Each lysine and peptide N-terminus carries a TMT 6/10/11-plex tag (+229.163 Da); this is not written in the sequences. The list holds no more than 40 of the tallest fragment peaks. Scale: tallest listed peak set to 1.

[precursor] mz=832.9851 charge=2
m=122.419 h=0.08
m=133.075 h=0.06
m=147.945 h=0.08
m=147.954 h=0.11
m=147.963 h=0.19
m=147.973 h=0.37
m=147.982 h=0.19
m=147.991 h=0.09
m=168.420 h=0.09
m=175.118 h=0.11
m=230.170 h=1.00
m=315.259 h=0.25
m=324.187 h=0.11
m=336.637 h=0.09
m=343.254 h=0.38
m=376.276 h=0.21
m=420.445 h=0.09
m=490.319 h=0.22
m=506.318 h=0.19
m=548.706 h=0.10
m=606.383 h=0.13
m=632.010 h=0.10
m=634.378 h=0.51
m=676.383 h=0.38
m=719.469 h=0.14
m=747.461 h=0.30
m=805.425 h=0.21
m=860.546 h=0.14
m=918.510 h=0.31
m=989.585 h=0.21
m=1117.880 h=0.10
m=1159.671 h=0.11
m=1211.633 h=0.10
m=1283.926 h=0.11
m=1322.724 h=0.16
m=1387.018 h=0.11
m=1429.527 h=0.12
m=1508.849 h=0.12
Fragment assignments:
y1 +K	376.28
y2 +N	490.32
y4 +GE	676.38
y5 +E	805.43
y6 +L	918.51
y9 +YQL	1322.72
b1 +L	343.25
b2 +Y	506.32
b3 +Q	634.38
b4 +L	747.46
b5 +L	860.55
b6 +E	989.59
a1	315.26
a3	606.38
a4	719.47
tag ion	230.17
Assignment: LYQLLEGENK
Probability correct: 99%
Molecular formula: C70[13C]8H127N15[15N]2O22 | Matched intensity: 64% | Backbone bonds with an ion: 8 of 9 | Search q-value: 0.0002 | Order not fixed by the main ion series: G7-E8

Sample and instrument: Material from Canis lupus familiaris was analysed. Conditions of this sample: strain: MDCK-II. Digestion protease: trypsin. These spectra were measured on Orbitrap Fusion Lumos.